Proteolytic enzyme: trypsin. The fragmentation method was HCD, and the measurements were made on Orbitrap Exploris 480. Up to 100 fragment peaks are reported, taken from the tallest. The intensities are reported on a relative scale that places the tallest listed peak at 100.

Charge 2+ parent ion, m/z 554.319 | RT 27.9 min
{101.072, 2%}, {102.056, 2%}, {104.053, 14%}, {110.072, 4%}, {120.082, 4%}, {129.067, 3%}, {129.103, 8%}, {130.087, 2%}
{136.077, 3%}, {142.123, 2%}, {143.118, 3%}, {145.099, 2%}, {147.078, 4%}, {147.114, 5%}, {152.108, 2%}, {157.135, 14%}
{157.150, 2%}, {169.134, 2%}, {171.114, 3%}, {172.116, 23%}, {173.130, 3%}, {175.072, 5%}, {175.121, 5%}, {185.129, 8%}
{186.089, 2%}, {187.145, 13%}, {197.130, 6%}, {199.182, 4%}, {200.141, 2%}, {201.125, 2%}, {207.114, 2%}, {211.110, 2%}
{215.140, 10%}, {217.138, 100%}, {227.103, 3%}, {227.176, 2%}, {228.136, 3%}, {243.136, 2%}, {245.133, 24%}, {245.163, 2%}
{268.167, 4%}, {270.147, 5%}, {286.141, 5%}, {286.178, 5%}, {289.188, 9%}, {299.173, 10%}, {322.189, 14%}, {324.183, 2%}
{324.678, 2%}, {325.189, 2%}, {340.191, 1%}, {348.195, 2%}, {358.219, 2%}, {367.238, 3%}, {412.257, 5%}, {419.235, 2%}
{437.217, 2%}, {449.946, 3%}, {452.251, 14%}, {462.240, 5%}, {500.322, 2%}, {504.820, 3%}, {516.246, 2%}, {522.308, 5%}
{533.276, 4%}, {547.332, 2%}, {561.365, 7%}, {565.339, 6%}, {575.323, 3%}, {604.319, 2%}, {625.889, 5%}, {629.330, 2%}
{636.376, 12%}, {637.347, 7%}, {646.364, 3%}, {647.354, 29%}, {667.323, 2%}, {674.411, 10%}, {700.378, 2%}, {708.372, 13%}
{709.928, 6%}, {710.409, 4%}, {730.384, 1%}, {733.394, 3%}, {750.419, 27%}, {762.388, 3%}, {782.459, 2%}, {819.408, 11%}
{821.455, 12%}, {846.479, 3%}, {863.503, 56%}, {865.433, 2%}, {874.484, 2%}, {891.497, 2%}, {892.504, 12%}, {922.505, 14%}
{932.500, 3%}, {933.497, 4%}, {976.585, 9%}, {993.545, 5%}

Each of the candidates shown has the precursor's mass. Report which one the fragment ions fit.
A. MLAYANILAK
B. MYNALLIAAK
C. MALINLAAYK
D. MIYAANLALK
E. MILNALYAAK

Answer: E
b and y ions matched: 4 for A, 3 for B, 5 for C, 4 for D and 10 for E.

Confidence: firm
Ions assigned: 104.053 -> Imm-M, 129.103 -> y1-H2O, 130.087 -> y1-NH3, 136.077 -> Imm-Y, 147.114 -> y1, 186.089 -> int. NA, 199.182 -> int. IL-CO, 200.141 -> y2-H2O, 201.125 -> y2-NH3, 217.138 -> a2, 227.176 -> int. IL, 228.136 -> int. LN, 245.133 -> b2, 289.188 -> y3, 299.173 -> int. LNA, 348.195 -> int. ALY, 358.219 -> b3, 412.257 -> int. ILNA, 419.235 -> int. ALYA, 452.251 -> y4, 462.240 -> int. NALY, 565.339 -> y5, 636.376 -> y6, 733.394 -> y7-NH3, 750.419 -> y7, 846.479 -> y8-NH3, 863.503 -> y8, 976.585 -> y9
Likely co-fragmented peptide: AITLADAIYR, charge 2, m/z 553.82; its peaks: 175.121 -> y1, 185.129 -> b2, 286.178 -> b3, 522.308 -> y4, 708.372 -> y6, 821.455 -> y7, 922.505 -> y8